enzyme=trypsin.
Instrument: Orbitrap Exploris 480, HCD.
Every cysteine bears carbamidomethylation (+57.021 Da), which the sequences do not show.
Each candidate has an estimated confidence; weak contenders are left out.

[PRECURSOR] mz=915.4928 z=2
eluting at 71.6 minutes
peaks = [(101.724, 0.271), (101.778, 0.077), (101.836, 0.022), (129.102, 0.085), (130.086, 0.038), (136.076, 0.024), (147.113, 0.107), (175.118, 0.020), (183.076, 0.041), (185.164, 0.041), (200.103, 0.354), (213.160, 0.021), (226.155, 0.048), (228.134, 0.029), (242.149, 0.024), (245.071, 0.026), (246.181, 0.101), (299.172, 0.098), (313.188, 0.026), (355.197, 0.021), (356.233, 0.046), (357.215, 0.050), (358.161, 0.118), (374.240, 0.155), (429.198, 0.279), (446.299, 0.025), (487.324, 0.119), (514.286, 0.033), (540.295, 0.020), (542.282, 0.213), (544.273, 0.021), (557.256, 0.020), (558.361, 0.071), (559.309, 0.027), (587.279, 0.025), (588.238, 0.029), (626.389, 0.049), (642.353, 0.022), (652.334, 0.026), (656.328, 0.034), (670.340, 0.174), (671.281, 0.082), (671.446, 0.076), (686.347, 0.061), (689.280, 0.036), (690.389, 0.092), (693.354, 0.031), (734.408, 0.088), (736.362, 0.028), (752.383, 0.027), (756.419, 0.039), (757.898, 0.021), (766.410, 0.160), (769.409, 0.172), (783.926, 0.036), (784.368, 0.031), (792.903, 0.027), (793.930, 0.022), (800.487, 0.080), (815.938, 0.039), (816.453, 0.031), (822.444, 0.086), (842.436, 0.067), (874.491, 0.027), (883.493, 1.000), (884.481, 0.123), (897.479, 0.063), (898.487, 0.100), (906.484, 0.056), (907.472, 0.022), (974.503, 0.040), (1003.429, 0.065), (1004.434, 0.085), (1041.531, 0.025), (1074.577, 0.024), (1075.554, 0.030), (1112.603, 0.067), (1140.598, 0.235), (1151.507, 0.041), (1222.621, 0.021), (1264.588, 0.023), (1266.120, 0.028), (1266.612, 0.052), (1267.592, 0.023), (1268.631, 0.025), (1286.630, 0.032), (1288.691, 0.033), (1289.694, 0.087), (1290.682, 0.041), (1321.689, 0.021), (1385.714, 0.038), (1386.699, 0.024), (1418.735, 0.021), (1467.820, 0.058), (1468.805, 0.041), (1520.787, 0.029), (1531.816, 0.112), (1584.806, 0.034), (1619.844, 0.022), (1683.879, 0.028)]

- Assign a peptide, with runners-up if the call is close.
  {"AQVPGFRPGMVPM(ox)SLVK": 0.99}

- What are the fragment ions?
  129.102 y1-H2O | 130.086 y1-NH3 | 147.113 y1 | 183.076 b2-NH3 | 200.103 b2 | 246.181 y2 | 299.172 b3 | 446.299 y4 | 626.389 y6-CH4SO | 690.389 y6 | 734.408 y14-CH4SO^2+ | 736.362 b14^2+ | 756.419 b7 | 757.898 y14-NH3^2+ | 766.410 y14^2+ | 792.903 b15^2+ | 815.938 y15^2+ | 842.436 b16^2+ | 883.493 p-CH4SO^2+ | 906.484 p-H2O^2+ | 1041.531 b10 | 1074.577 y10 | 1112.603 a11 | 1140.598 b11 | 1467.820 y14-CH4SO | 1531.816 y14 | 1584.806 b15 | 1683.879 b16

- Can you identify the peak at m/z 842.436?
  At m/z 842.436 the ion is b16^2+, which denotes the first 16 residues (AQVPGFRPGMVPMSLV), charge 2+.

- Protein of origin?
  Trigger factor (tig, A0A414ZV32, Bacteroides intestinalis), residues 39 to 55; number of other genes with the same peptide: 1.

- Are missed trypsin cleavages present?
  No.